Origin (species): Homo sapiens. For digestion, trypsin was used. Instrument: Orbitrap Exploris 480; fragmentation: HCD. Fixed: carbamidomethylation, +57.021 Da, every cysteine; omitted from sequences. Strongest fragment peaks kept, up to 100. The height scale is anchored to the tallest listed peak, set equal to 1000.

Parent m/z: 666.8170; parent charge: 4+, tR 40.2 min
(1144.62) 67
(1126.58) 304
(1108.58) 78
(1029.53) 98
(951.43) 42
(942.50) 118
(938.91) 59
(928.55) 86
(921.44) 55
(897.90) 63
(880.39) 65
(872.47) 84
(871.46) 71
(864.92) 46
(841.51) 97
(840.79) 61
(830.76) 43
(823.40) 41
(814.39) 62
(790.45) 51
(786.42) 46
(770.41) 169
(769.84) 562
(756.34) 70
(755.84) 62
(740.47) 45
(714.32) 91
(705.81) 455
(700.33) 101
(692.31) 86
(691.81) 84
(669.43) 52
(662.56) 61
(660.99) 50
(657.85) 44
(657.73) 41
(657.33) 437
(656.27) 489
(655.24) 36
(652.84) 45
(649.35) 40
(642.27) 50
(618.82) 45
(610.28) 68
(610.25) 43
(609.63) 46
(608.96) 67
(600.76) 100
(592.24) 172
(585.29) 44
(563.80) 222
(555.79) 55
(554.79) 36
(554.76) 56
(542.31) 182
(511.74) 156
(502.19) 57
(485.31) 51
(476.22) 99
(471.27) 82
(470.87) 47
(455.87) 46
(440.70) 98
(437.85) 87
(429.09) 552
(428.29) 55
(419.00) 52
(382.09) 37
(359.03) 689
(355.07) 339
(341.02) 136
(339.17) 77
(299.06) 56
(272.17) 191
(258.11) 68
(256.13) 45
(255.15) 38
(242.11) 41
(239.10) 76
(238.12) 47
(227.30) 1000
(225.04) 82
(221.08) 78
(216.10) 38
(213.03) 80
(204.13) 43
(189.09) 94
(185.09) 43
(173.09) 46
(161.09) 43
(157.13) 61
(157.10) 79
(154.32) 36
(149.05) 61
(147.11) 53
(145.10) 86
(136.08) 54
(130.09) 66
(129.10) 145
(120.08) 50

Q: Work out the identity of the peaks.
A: y2 272.17 | y4 471.27 | y5 542.31 | y6 657.33 | y7 770.41 | y8 871.46 | y9 942.50 | y10 1029.53 | y11 1126.58 | y11++ 563.80 | b4 502.19 | b8 880.39 | b8++ 440.70 | b9 951.43 | b9++ 476.22 | b10++ 511.74 | b12++ 656.27 | b12+++ 437.85 | b13++ 705.81 | b13+++ 470.87 | b14++ 769.84 | y2-NH3 255.15 | y11-H2O 1108.58 | y11-H2O++ 554.79 | y12-H2O++ 618.82 | b18-H2O++ 938.91 | precursor-NH3++++ 662.56 | int PSA-H2O 238.12 | int PSA 256.13 | int DAA 258.11 | int PSATLD 585.29

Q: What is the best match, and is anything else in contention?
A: RDDDGALHAACQ(+0.98)VQPSATLDAAQPR
Reliability: high, 95%

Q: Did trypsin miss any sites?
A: Number missed: 1, directly after R1.